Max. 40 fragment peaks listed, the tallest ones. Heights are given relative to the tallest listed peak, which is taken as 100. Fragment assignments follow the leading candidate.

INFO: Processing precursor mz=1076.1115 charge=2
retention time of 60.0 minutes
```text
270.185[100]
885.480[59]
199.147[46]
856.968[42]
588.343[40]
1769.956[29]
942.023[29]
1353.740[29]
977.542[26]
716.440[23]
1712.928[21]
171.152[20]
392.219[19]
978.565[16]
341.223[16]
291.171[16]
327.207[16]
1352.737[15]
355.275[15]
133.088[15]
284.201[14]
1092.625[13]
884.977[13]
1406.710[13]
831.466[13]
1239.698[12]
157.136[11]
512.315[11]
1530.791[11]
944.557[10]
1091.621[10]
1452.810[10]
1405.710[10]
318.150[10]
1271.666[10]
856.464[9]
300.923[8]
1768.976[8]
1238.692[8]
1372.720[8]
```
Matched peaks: 291.171 -> y3 +SGK | 392.219 -> y4 +T | 588.343 -> y6 +PV | 716.440 -> y7 +K | 831.466 -> y8 +D | 944.557 -> y9 +L | 1091.621 -> y10 +F | 1238.692 -> y11 +F | 1352.737 -> y12 +N | 856.464 -> y15^2 +PYV | 884.977 -> y16^2 +G | 199.147 -> b2 +VV | 270.185 -> b3 +A | 171.152 -> a2 | 284.201 -> int VAI | 318.150 -> int GPY | 341.223 -> int VAIG | 1092.625 -> y10 isotope
Ranked matches:
  VVAIGPYVNFFLDKPVTSGK: 99%
Modified residues: none | Molecular formula: C103H159N23O27 | Calculated mass: 2150.1776 Da | Error: +14.3 ppm | Intensity explained: 49% | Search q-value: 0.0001

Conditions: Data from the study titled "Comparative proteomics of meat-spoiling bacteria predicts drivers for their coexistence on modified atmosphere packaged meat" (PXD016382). Experimental condition: material: bacterial cells; medium: meat simulation medium; time: exponential growth phase. The peptides result from digestion with trypsin. Recorded with HCD fragmentation (instrument: Q Exactive HF-X).